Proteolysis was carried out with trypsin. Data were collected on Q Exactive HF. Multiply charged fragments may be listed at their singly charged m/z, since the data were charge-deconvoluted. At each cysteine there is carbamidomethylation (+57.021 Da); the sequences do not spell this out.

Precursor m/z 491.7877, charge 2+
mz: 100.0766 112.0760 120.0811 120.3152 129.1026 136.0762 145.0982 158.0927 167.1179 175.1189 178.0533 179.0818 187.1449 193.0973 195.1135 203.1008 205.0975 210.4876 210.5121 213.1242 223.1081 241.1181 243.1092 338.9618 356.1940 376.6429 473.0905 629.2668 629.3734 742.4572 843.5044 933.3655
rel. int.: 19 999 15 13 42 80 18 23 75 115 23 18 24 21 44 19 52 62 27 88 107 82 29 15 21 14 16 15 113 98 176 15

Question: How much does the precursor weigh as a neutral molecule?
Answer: Mass (neutral) 981.561 Da, computed as (m/z − 1.00728) × 2.

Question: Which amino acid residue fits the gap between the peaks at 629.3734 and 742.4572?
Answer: Subtraction gives 113.0838, which matches the residue mass of leucine or isoleucine (L/I) (113.0841).

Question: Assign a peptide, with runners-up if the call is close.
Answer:
1. [+42.0106]-PTINQLVR (almost certain)

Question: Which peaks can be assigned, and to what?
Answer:
175.12 → y1 +R
629.37 → y5
742.46 → y6 +I
843.50 → y7 +T
241.12 → b2 +[+42.0106]-PT
158.09 → y1-NH3
223.11 → b2-H2O
112.08 → a1
213.12 → a2
243.11 → internal NQ
356.19 → internal INQ